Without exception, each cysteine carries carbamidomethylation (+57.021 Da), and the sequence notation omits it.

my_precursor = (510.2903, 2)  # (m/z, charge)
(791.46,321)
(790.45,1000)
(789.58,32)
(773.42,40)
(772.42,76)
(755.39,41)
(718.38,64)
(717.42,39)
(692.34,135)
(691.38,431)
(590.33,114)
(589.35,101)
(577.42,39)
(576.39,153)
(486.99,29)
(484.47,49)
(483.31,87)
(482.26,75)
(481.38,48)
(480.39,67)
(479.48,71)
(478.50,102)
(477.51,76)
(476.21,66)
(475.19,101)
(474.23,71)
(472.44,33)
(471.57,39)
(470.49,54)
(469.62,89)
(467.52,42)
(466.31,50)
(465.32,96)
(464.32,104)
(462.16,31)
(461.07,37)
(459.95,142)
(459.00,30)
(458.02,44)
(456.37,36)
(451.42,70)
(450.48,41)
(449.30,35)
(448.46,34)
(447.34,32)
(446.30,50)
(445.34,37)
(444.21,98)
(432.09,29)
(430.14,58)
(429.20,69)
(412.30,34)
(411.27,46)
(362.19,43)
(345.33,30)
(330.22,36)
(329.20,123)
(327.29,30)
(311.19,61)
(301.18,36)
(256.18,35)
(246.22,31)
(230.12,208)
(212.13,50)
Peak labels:
  362.19 y3
  475.19 y4
  576.39 y5
  691.38 y6
  790.45 y7
  459.95 y8 2+
  230.12 b2
  329.20 b3
  444.21 b4
  212.13 b2-H2O
  311.19 b3-H2O
  755.39 b7-NH3
  301.18 a3
  445.34 b4 isotope
  577.42 y5 isotope
  692.34 y6 isotope
  791.46 y7 isotope
Shortlist:
* TKVDTINTK (high)
PTMs: none
Molecular formula: C43H78N12O16
Calculated monoisotopic mass: 1018.5659 Da
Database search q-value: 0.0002
Neutral mass: 1018.566 Da

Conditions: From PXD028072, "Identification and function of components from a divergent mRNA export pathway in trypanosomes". The biological material was derived from Trypanosoma cruzi Dm28c. Experimental condition: strain: Dm28c; genotype: wild type. Cleavage enzyme: trypsin. Spectra from LTQ Orbitrap XL ETD. Expect fragment mass errors of up to 0.5 m/z.